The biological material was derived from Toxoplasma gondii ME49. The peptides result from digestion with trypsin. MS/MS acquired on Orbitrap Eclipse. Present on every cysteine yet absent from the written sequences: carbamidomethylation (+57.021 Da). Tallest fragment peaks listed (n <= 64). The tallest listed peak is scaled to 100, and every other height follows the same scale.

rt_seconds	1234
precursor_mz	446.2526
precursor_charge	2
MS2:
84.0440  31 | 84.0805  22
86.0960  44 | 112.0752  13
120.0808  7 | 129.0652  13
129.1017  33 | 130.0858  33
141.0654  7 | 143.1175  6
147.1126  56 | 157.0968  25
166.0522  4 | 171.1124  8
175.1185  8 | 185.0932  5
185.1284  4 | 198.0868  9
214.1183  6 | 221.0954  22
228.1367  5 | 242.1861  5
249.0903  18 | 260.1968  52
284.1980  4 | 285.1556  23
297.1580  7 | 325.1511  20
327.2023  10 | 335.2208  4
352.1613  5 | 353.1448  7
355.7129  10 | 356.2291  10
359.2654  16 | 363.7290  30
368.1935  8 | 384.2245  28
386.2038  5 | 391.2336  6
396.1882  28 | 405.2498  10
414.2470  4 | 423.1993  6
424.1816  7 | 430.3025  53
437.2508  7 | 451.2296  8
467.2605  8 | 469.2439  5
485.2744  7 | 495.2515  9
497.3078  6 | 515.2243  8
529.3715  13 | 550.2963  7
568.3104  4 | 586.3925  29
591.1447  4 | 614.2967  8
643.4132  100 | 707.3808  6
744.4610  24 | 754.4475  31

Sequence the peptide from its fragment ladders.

The 2+ precursor at m/z 446.2526 corresponds to a neutral mass of 890.491 Da.

y series, read from the C-terminus, beginning at water plus a proton (19.018):
y1 147.1126: +128.0948 = K
y2 260.1968: +113.0842 = L/I
y3 359.2654: +99.0686 = V
y4 430.3025: +71.0371 = A
y5 529.3715: +99.0690 = V
y6 586.3925: +57.0210 = G
y7 643.4132: +57.0207 = G
y8 744.4610: +101.0478 = T
The last y ion falls 147.04 short of MH+, which corresponds to M(+15.99)

Record: peptide M[Oxidation]TGGVAVIK, matched; mass 890.490 Da, calculated. The mass differences alone cannot distinguish L from I.

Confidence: 99%
Matched peaks:
84.0805	Imm-K-NH3
86.0960	Imm-L/I
129.1017	y1-H2O
130.0858	y1-NH3
143.1175	internal VA-CO
147.1126	y1
157.0968	internal GV
171.1124	internal VA
185.0932	b2-CH4SO
214.1183	internal GGV
221.0954	a2
242.1861	y2-H2O
249.0903	b2
260.1968	y2
284.1980	internal AVI
285.1556	internal GGVA
327.2023	internal GVAV
359.2654	y3
363.7290	y8-H2O++
430.3025	y4
437.2508	p-H2O++
469.2439	b6-CH4SO
515.2243	b6-H2O
529.3715	y5
568.3104	b7-CH4SO
586.3925	y6
614.2967	b7-H2O
643.4132	y7
744.4610	y8